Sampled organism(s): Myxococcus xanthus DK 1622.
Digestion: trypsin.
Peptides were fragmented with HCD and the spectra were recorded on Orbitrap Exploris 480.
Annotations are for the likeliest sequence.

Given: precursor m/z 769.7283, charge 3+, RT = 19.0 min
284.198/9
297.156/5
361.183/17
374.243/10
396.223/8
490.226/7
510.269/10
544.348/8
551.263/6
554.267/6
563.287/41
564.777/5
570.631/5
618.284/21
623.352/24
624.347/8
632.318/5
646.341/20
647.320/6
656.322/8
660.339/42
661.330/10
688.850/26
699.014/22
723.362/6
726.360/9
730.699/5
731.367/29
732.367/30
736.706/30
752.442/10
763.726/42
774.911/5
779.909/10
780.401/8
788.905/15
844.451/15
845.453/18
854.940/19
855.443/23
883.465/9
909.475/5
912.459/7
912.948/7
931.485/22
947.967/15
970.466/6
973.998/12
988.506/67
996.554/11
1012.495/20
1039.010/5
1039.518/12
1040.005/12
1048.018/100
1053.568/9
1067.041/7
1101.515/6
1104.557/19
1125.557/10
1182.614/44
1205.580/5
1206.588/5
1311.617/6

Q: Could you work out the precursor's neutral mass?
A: Mass (neutral) 2306.163 Da, computed as (m/z − 1.00728) × 3.

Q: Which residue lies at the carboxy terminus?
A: Arginine [R].

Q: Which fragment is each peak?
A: 1048.02 y19²⁺; 988.51 y9; 1182.61 b11; 763.73 parent-H2O³⁺; 660.34 b12²⁺; 563.29 y10²⁺; 736.71 y20³⁺; 732.37 b14²⁺; 731.37 y6; 688.85 b13²⁺; 855.44 y15²⁺ M+1; 931.49 y8; 699.01 y19³⁺; 618.28 y5; 1012.50 y18²⁺; 854.94 y15²⁺; 1104.56 y20²⁺; 845.45 b16²⁺; 361.18 y3; 844.45 y7; 947.97 y17²⁺; 788.91 b15²⁺; 974.00 b18²⁺; 996.55 b9; 779.91 b15-H2O²⁺; 1125.56 y10; 1053.57 b10; 284.20 b3; 883.47 b8; 656.32 y12²⁺; 780.40 b15-NH3²⁺; 912.46 y16²⁺; 490.23 y4; 1067.04 b20²⁺; 647.32 y12-H2O²⁺; 723.36 b14-H2O²⁺; 1311.62 y12; 909.48 b17²⁺; 1039.01 y19-H2O²⁺

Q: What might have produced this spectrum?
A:
1) VLAEADRQLGEHGSLLQEGER	0.99